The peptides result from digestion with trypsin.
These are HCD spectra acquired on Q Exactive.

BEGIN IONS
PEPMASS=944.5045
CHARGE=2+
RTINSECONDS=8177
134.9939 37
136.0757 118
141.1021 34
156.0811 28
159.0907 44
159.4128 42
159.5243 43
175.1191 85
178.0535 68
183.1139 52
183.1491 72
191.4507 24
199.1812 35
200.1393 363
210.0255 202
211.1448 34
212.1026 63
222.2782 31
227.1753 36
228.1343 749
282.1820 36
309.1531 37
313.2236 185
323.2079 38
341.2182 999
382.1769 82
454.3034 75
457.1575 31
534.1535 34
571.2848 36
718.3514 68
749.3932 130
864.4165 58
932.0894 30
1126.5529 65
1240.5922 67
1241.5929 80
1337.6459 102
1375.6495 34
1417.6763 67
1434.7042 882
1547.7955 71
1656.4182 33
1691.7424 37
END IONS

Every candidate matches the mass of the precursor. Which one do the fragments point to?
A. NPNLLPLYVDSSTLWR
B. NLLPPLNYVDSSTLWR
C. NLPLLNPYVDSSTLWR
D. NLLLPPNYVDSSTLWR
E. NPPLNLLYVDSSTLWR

(D)
Matches (b and y ions) = 5 for A, 8 for B, 6 for C, 11 for D and 6 for E.

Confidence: 99%
Interpreted peaks: imm Y at 136.0757, imm W at 159.0907, y1 at 175.1191, internal LP-28 at 183.1491, internal LL-28 at 199.1812, a2 at 200.1393, internal LP at 211.1448, internal PN at 212.1026, internal LL at 227.1753, b2 at 228.1343, internal PPN at 309.1531, a3 at 313.2236, b3-18 at 323.2079, b3 at 341.2182, b4 at 454.3034, internal PPNYV at 571.2848, y6 at 749.3932, y7 at 864.4165, y9 at 1126.5529, y10 at 1240.5922, y10 iso1 at 1241.5929, y11 at 1337.6459, y12-17 at 1417.6763, y12 at 1434.7042, y13 at 1547.7955